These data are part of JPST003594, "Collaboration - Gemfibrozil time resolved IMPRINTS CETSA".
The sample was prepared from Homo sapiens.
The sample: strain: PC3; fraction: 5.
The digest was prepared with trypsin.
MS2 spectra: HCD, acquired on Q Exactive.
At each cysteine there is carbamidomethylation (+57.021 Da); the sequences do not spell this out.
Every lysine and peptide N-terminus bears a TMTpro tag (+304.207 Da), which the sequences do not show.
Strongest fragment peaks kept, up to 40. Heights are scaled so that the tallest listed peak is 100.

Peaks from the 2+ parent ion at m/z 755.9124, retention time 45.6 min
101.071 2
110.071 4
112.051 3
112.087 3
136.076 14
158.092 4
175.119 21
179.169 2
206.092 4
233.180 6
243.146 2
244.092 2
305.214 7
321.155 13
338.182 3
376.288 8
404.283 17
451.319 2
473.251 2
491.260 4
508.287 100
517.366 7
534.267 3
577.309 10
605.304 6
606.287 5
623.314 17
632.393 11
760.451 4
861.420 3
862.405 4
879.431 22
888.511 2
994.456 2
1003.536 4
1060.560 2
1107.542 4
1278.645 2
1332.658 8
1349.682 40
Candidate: VIDQQN(deam)GLYR
Assignment confidence: 99%
Monoisotopic mass: 1509.8112 Da
Mass error: -0.6 ppm
Matched intensity: 75%
Cleavages seen: 9 of 9
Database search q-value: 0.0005
From protein: Replication protein A 70 kDa DNA-binding subunit (RPA1, P27694)
Neutral mass: 1509.810 Da
Residues the ladder does not order: none
Peak labels: 175.119 is y1+ +R | 338.182 is y2+ +Y | 508.287 is y4+ +GL | 623.314 is y5+ +N(deam) | 879.431 is y7+ +QQ | 994.456 is y8+ +D | 1107.542 is y9+ +I | 404.283 is b1+ +V | 517.366 is b2+ +I | 632.393 is b3+ +D | 760.451 is b4+ +Q | 888.511 is b5+ +Q | 1003.536 is b6+ +N(deam) | 1060.560 is b7+ +G | 158.092 is y1-NH3+ | 321.155 is y2-NH3+ | 491.260 is y4-NH3+ | 606.287 is y5-NH3+ | 862.405 is y7-NH3+ | 376.288 is a1+ | 244.092 is int DQ | 101.071 is imm Q | 112.087 is imm R-NH3 | 136.076 is imm Y | 305.214 is cleaved tag